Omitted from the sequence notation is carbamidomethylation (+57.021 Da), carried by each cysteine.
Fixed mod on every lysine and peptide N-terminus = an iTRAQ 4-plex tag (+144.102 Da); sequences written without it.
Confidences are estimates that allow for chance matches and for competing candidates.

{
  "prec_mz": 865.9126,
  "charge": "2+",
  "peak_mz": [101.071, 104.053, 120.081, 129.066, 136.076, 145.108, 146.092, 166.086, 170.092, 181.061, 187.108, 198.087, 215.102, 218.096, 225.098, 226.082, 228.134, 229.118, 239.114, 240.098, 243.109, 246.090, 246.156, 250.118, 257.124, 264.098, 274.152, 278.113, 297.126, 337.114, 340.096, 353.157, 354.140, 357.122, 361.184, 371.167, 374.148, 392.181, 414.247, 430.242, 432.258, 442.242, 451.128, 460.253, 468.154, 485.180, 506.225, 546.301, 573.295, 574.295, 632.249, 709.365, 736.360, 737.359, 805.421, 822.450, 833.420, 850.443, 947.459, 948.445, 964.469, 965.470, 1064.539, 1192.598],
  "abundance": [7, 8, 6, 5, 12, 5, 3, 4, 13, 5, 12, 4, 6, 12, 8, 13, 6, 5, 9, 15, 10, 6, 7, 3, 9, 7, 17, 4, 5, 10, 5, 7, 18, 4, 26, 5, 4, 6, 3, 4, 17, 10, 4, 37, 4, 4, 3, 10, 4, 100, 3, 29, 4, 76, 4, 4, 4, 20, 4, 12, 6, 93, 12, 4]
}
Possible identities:
- ESVNYLDVQQNMF (almost certain)
Modified residues: only the fixed ones
Chemical formula: C73[13C]3H115N18[15N]O25S
Monoisotopic mass: 1729.8103 Da
Bond coverage: 11 of 12
Source protein: Nipsnap homolog 3A (Nipsnap3a, B1AWZ3)
Residues: 225-237
Taxon: Mus musculus
Measured neutral mass: 1729.811 Da
Annotated peaks: 101.071 (immonium Q) | 104.053 (immonium M) | 120.081 (immonium F) | 136.076 (immonium Y) | 145.108 (tag ion) | 166.086 (y1) | 187.108 (internal SV) | 215.102 (internal DV) | 218.096 (internal NM-28) | 228.134 (internal VQ) | 229.118 (internal LD) | 243.109 (internal QN) | 246.090 (internal NM) | 246.156 (a1) | 250.118 (internal NY-28) | 257.124 (internal QQ) | 274.152 (b1) | 278.113 (internal NY) | 297.126 (y2) | 361.184 (b2) | 371.167 (internal QQN) | 374.148 (internal QNM) | 392.181 (internal YLD) | 432.258 (a3) | 442.242 (b3-18) | 460.253 (b3) | 506.225 (internal NYLD) | 546.301 (a4) | 574.295 (b4) | 709.365 (a5) | 737.359 (b5) | 822.450 (a6) | 833.420 (b6-17) | 850.443 (b6) | 947.459 (b7-18) | 948.445 (b7-17) | 965.470 (b7) | 1064.539 (b8) | 1192.598 (b9)

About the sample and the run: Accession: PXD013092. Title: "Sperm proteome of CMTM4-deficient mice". Derived from Mus musculus. Recorded for this sample: material: sperm; itraq mix: Cmtm4 knockout and wild type. Enzyme used for proteolysis: trypsin. Acquired on Q Exactive.